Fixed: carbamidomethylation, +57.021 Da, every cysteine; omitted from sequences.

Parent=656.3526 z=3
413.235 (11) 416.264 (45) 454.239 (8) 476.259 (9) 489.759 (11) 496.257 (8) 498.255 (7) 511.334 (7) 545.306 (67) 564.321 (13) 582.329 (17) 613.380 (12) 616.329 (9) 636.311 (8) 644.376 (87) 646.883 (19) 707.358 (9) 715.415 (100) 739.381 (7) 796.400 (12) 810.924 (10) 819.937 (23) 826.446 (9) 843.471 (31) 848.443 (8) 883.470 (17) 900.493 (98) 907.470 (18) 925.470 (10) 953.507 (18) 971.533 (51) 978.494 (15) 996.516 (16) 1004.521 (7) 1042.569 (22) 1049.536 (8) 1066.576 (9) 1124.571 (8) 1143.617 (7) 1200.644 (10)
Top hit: ASIGPGVGQGTAAGQAVEGIAR (99%)
Modifications: none | Monoisotopic mass: 1966.0232 Da | Error: +6.5 ppm | Explained intensity: 82% | Residues the ladder does not order: A1-I3, P5-V7, G8-Q9, G19-R22
What each peak is:
413.235 (11)[y8-H2O^2] 416.264 (45)[y4] 454.239 (8)[?] 476.259 (9)[?] 489.759 (11)[?] 496.257 (8)[int PGVGQG] 498.255 (7)[?] 511.334 (7)[?] 545.306 (67)[y5] 564.321 (13)[b7-H2O] 582.329 (17)[b7] 613.380 (12)[?] 616.329 (9)[?] 636.311 (8)[?] 644.376 (87)[y6] 646.883 (19)[?] 707.358 (9)[?] 715.415 (100)[y7] 739.381 (7)[?] 796.400 (12)[?] 810.924 (10)[y18-H2O^2] 819.937 (23)[y18^2] 826.446 (9)[y8-NH3] 843.471 (31)[y8] 848.443 (8)[y19^2] 883.470 (17)[y9-NH3] 900.493 (98)[y9] 907.470 (18)[b11-H2O] 925.470 (10)[b11] 953.507 (18)[?] 971.533 (51)[y10] 978.494 (15)[b12-H2O] 996.516 (16)[b12] 1004.521 (7)[?] 1042.569 (22)[y11] 1049.536 (8)[b13-H2O] 1066.576 (9)[?] 1124.571 (8)[b14] 1143.617 (7)[y12] 1200.644 (10)[y13]

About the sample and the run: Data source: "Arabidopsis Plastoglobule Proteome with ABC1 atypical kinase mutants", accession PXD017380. The sample originates from Arabidopsis thaliana. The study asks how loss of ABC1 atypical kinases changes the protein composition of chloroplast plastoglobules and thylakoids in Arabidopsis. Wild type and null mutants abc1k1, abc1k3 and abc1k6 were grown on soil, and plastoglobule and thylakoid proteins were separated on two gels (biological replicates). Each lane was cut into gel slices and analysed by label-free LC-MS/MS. The sample: strain: Col-0; time: 2.5 weeks growth; medium: soil, 16 hour photoperiod. The protease used was trypsin. Mass spectrometer used: Q Exactive.